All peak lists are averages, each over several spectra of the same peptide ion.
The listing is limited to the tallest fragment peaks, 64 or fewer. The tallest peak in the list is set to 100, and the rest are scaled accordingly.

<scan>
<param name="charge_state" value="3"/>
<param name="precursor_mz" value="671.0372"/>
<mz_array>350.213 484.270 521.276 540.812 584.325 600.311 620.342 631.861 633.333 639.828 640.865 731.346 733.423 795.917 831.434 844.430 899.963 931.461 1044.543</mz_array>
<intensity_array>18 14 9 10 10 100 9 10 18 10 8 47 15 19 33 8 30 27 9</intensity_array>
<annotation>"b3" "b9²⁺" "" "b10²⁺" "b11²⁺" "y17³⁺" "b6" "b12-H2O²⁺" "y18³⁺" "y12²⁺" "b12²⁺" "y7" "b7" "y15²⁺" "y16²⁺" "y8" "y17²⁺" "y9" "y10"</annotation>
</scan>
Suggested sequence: IVHAAQLPHLSIPETEAGK
Reliability: confident
PTMs: none
Theoretical neutral mass: 2010.0898 Da
Share of listed intensity explained: 98%
Cleavages seen: 10 of 18
Order taken from the database: A5-Q6, P8-H9, P13-K19

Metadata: The biological material was derived from Zea mays. How were the ions fragmented? By CID.